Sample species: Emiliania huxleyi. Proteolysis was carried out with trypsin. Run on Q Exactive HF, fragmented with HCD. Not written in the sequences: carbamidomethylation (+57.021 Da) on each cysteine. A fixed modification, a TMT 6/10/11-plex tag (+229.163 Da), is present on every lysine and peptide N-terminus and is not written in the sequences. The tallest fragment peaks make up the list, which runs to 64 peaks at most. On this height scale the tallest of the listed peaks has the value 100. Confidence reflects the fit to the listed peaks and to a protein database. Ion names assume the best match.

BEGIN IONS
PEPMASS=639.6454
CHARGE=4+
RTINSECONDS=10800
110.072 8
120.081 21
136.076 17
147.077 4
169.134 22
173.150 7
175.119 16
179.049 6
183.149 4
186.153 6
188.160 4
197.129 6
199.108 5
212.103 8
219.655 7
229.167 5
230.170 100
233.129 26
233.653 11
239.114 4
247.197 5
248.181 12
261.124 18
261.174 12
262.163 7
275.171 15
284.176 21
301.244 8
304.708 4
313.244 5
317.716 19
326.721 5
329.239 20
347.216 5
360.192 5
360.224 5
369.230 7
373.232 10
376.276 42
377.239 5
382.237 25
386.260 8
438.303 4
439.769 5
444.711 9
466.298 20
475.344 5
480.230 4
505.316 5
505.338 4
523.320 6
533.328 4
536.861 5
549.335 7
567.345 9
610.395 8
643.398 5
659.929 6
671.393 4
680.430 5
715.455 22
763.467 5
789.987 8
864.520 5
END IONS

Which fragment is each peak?
y1 +K = 376.276, y2 +E = 505.316, y4 +PL = 715.455, y5²⁺ +K = 536.861, y6²⁺ +F = 610.395, y7²⁺ +V = 659.929, y9²⁺ +PY = 789.987, y14⁴⁺ = 523.320, b1 +V = 329.239, b2 +H = 466.298, b2²⁺ = 233.653, b3 +T = 567.345, b3²⁺ = 284.176, b4 +L = 680.430, b6²⁺ +TP = 439.769, b3-H2O = 549.335, b3-H2O²⁺ = 275.171, b5-H2O = 763.467, b5-H2O²⁺ = 382.237, a1 = 301.244, a2 = 438.303, int(PV-CO) = 169.134, int(PV) = 197.129, int(TP) = 199.108, int(PY-CO) = 233.129, int(HT) = 239.114, int(PY) = 261.124, int(VPY) = 360.192, int(FK) = 505.338, int(PYVFK) = 864.520, imm H = 110.072, imm F = 120.081, imm Y = 136.076, cleaved tag = 230.170

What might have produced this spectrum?
- VHTLTPVPYVFKPLEK - secure